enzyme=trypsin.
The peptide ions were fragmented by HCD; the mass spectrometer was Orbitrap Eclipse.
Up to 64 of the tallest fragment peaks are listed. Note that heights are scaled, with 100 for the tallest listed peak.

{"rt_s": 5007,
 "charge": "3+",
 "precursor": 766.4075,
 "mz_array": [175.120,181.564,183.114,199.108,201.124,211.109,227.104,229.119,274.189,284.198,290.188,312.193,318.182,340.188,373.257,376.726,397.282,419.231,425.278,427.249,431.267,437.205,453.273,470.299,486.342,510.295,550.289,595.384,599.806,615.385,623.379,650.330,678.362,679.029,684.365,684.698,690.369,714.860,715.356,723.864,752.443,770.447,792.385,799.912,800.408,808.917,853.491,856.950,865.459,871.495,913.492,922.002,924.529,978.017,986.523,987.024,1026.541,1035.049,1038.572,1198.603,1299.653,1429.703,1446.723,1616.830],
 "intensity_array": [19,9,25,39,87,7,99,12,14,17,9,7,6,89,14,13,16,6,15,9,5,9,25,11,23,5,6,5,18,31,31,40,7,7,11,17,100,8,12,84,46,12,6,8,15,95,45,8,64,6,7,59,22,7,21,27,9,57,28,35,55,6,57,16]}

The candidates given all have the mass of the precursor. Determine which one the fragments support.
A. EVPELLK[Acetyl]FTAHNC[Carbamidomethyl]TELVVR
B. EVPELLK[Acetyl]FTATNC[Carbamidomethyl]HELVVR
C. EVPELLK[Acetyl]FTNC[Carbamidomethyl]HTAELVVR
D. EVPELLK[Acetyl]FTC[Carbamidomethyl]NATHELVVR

Option D: EVPELLK[Acetyl]FTC[Carbamidomethyl]NATHELVVR. Looking at matched b and y ions, we get 18 for A, 20 for B, 19 for C and 24 for D.

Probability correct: 99%
What each peak is: y1 175.120; internal PE-CO 199.108; a2 201.124; b2-H2O 211.109; internal PE 227.104; b2 229.119; y2 274.189; internal LK[Acetyl] 284.198; internal K[Acetyl]F-CO 290.188; internal K[Acetyl]F 318.182; internal PEL 340.188; y3 373.257; y6++ 376.726; internal LLK[Acetyl] 397.282; internal K[Acetyl]FT 419.231; y7++ 427.249; internal LK[Acetyl]F 431.267; b4-H2O 437.205; internal PELL 453.273; y4 486.342; b5-H2O 550.289; y10++ 599.806; y5 615.385; internal PELLK[Acetyl] 623.379; y11++ 650.330; y17+++ 690.369; y12-H2O++ 714.860; y12-NH3++ 715.356; y12++ 723.864; y6 752.443; internal PELLK[Acetyl]F 770.447; y13-H2O++ 799.912; y13-NH3++ 800.408; y13++ 808.917; y7 853.491; y14-NH3++ 856.950; y14++ 865.459; y15-NH3++ 913.492; y15++ 922.002; y8 924.529; y16-NH3++ 978.017; y16++ 986.523; y16++ 13C 987.024; y17-NH3++ 1026.541; y17++ 1035.049; y9 1038.572; y10 1198.603; y11 1299.653; y12-NH3 1429.703; y12 1446.723; y13 1616.830